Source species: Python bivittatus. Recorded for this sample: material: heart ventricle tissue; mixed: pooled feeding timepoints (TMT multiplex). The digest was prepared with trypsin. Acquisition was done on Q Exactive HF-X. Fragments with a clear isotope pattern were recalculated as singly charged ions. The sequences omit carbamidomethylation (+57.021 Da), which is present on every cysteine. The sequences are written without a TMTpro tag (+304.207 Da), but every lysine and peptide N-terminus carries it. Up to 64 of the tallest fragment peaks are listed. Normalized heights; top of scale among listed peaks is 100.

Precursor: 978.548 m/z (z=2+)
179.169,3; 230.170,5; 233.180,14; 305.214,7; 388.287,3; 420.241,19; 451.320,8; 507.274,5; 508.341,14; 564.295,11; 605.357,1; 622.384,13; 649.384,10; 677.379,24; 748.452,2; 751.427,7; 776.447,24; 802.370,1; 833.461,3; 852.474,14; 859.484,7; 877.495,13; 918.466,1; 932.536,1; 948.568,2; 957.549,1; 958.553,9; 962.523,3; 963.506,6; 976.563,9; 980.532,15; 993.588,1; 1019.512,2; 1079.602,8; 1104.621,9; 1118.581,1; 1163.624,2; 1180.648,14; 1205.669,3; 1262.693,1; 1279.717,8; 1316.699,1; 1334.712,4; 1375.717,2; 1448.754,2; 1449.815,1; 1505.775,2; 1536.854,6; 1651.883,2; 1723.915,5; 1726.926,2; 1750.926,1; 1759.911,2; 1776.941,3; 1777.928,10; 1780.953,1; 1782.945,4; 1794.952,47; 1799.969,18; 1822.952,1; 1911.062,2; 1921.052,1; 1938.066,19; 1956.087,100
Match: DSGIVTVQTENGK (very strong, 99%)
Formula: C71[13C]14H144N18[15N]4O29; Calculated mass: 1955.0821 Da; Bonds covered: 12 of 12; Source protein: Myosin-6 (LOC103065347, A0A9F5JBQ6); Species: Python bivittatus; Precursor neutral mass: 1955.081 Da; Residues whose order the peaks leave open: none
Ions assigned: tag ion (305.214) | b1 (420.241) | y1 (451.320) | b2 (507.274) | y2 (508.341) | b3 (564.295) | y3-NH3 (605.357) | y3 (622.384) | a4 (649.384) | b4 (677.379) | a5 (748.452) | y4 (751.427) | b5 (776.447) | y5 (852.474) | b6-H2O (859.484) | b6 (877.495) | a7 (948.568) | b7-H2O (958.553) | y6-H2O (962.523) | y6-NH3 (963.506) | b7 (976.563) | y6 (980.532) | y7 (1079.602) | b8 (1104.621) | y8-NH3 (1163.624) | y8 (1180.648) | b9 (1205.669) | y9-NH3 (1262.693) | y9 (1279.717) | b10-H2O (1316.699) | b10 (1334.712) | b11 (1448.754) | y11 (1449.815) | b12 (1505.775) | y12 (1536.854) | p (1956.087)